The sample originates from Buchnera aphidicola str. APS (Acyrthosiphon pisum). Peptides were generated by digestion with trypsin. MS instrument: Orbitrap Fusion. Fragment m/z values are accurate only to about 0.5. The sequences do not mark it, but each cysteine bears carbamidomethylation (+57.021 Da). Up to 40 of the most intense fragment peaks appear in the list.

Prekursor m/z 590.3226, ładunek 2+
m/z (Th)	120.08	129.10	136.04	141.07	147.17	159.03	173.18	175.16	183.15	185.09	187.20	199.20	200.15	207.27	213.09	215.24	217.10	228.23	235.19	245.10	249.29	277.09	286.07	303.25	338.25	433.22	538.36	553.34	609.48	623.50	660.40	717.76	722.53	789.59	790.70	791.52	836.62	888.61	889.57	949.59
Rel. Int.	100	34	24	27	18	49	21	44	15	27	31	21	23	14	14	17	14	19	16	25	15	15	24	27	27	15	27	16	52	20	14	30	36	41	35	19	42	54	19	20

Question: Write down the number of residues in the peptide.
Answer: The peptide has 10 residues.

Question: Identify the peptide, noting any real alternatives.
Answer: ETLNLASLYR
Assignment confidence: near certain, 99%

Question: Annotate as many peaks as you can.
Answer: 175.16: y1+, 338.25: y2+, 538.36: y4+, 609.48: y5+, 722.53: y6+, 836.62: y7+, 949.59: y8+, 433.22: y3-H2O+, 213.09: b2-H2O+, 553.34: b5-H2O+, 136.04: imm. Y

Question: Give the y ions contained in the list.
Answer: y1, y2, y4, y5, y6, y7 and y8.